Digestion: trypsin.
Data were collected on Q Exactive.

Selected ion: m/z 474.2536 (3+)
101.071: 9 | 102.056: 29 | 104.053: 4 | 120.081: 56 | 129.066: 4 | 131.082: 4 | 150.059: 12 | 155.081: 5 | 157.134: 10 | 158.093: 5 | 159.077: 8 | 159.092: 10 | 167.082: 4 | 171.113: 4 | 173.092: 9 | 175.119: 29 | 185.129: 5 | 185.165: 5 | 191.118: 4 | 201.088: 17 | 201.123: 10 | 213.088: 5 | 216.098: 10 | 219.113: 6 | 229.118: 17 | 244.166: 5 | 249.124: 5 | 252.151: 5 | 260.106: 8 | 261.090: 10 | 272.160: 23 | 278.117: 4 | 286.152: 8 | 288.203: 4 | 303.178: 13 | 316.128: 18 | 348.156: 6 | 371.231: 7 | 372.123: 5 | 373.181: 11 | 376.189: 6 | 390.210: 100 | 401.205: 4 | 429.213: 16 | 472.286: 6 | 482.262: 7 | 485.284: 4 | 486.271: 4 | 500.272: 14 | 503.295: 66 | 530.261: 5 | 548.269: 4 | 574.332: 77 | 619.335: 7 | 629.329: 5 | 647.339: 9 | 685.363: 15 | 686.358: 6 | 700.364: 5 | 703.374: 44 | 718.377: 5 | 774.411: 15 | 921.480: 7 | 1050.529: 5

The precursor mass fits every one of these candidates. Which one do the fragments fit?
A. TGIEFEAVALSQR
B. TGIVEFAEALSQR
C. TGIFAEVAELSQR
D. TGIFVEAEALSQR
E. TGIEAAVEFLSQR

B; TGIVEFAEALSQR.

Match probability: 0.99
Peaks accounted for: 175.119 y1, 303.178 y2, 390.210 y3, 503.295 y4, 252.151 y4++, 574.332 y5, 703.374 y6, 774.411 y7, 921.480 y8, 1050.529 y9, 159.077 b2, 272.160 b3, 371.231 b4, 500.272 b5, 647.339 b6, 718.377 b7, 158.093 y1-NH3, 286.152 y2-NH3, 373.181 y3-NH3, 485.284 y4-H2O, 486.271 y4-NH3, 685.363 y6-H2O, 482.262 b5-H2O, 629.329 b6-H2O, 700.364 b7-H2O, 131.082 a2, 244.166 a3, 157.134 internal AL-CO, 171.113 internal GI, 173.092 internal AE-CO, 185.129 internal AL, 191.118 internal FA-CO, 201.088 internal AE, 201.123 internal LS, 216.098 internal SQ, 219.113 internal FA, 229.118 internal VE, 348.156 internal EFA, 376.189 internal VEF, 401.205 internal EALS, 101.071 imm(Q), 102.056 imm(E), 120.081 imm(F)